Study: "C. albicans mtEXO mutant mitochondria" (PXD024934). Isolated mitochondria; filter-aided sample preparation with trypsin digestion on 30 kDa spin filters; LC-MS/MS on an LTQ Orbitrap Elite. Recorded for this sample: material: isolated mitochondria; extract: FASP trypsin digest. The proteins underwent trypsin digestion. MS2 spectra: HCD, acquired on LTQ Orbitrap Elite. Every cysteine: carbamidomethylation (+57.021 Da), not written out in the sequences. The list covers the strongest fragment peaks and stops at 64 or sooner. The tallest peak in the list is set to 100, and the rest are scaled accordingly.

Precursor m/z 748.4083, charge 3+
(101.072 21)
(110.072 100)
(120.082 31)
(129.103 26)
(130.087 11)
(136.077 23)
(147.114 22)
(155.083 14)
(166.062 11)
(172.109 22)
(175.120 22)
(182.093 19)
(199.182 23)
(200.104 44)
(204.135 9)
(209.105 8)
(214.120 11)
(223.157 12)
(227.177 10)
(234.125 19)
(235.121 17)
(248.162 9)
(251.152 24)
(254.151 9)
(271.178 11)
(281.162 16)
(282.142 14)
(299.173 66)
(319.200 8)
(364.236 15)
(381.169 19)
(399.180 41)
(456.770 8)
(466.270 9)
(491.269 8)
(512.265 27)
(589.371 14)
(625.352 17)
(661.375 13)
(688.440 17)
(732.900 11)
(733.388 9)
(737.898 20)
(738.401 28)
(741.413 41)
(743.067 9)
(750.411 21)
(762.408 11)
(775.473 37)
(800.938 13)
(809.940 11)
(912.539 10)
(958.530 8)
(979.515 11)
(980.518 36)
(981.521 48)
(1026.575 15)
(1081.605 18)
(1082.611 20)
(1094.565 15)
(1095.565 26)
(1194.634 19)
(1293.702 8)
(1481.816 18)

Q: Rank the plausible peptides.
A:
#1 NFHLIHPSASINHSVLSTLR, probability 99%

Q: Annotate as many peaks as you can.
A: 175.120 -> y1; 589.371 -> y5; 688.440 -> y6; 775.473 -> y7; 912.539 -> y8; 456.770 -> y8(2+); 1026.575 -> y9; 1481.816 -> y14; 741.413 -> y14(2+); 809.940 -> y15(2+); 661.375 -> y18(3+); 399.180 -> b3; 512.265 -> b4; 625.352 -> b5; 762.408 -> b6; 271.178 -> y2-NH3; 732.900 -> y14-NH3(2+); 800.938 -> y15-H2O(2+); 381.169 -> b3-H2O; 234.125 -> a2; 364.236 -> internal HLI; 110.072 -> imm. H; 120.082 -> imm. F